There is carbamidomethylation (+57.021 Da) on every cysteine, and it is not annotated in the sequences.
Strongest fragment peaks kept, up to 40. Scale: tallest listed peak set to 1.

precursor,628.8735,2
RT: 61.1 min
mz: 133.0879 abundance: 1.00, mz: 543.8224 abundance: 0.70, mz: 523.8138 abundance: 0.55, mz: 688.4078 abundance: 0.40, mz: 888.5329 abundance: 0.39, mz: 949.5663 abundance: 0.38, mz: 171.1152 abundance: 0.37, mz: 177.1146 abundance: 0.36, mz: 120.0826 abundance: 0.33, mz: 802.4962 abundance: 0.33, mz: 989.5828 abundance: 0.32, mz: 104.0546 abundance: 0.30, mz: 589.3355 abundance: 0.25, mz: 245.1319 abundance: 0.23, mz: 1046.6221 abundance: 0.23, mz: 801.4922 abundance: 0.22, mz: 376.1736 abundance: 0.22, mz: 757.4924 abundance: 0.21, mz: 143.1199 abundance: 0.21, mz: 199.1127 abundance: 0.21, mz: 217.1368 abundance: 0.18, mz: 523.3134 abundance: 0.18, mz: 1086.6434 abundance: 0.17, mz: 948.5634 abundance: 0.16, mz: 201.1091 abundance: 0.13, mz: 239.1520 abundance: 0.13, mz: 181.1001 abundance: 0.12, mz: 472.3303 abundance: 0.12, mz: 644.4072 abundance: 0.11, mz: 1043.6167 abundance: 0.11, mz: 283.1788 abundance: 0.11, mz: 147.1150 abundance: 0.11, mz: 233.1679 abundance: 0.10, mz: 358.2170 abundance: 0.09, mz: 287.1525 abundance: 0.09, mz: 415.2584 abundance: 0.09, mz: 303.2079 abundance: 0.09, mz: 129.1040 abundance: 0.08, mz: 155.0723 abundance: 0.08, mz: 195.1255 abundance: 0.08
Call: VAPTMLDLLGVK
Reliability: 99%
Modifications: none
Calculated mass: 1255.7210 Da
Matched intensity: 32%
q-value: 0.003
Measured neutral mass: 1255.732 Da
Residues whose order the peaks leave open: V1-A2, D7-L9, G10-V11
Annotation:
104.0546 → imm. M
129.1040 → y(1)-H2O+
143.1199 → a(2)+
147.1150 → y(1)+
171.1152 → b(2)+
303.2079 → y(3)+
543.8224 → y(10)++
644.4072 → y(6)+
757.4924 → y(7)+
888.5329 → y(8)+
989.5828 → y(9)+
1086.6434 → y(10)+

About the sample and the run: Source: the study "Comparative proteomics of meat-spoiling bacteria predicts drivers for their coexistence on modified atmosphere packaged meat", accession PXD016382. Conditions of this sample: material: bacterial cells; medium: meat simulation medium; time: exponential growth phase. Proteins were subjected to digestion with trypsin. The peptide ions were fragmented by HCD; the mass spectrometer was Q Exactive HF-X.